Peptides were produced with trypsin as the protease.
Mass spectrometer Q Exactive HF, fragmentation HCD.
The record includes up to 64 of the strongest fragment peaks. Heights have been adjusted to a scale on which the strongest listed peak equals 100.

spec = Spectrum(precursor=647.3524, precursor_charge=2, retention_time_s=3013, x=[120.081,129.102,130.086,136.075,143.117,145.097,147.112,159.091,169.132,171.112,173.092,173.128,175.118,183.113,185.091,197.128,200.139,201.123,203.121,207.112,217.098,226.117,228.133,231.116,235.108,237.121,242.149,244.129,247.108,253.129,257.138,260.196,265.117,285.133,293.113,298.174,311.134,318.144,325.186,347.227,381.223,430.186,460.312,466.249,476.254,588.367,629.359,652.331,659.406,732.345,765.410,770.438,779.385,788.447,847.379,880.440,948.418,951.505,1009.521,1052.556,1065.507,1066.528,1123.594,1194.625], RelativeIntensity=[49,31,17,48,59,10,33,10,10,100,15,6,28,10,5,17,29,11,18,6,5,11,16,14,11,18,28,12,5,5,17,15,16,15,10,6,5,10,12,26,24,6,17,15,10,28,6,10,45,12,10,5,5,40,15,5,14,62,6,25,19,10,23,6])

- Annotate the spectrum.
  147.112: y1
260.196: y2
347.227: y3
460.312: y4
588.367: y6
659.406: y7
788.447: y8
951.505: y9
476.254: y9²⁺
1052.556: y10
1123.594: y11
1194.625: y12
171.112: b2
242.149: b3
129.102: y1-H2O
130.086: y1-NH3
770.438: y8-H2O
325.186: b4-H2O
143.117: a2
145.097: int(AT-CO)
173.092: int(AT)
173.128: int(LS-CO)
183.113: int(LS-H2O)
201.123: int(LS)
226.117: int(AAT-H2O)
237.121: int(TY-CO)
244.129: int(AAT)
247.108: int(TY-H2O)
265.117: int(TY)
293.113: int(YE)
136.075: imm(Y)

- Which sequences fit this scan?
  1) VAATYEAGALSLK [99%]

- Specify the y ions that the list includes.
  y1, y2, y3, y4, y6, y7, y8, y9, y10, y11 and y12.

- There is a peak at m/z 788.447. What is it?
  The signal at m/z 788.447 corresponds to y8, namely the last 8 residues (EAGALSLK), charge 1+.

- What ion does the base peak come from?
  m/z 171.112 is assigned as b2, that is, the first 2 residues (VA), charge 1+.

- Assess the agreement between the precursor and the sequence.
  Expected m/z 647.3561; deviation -5.7 ppm.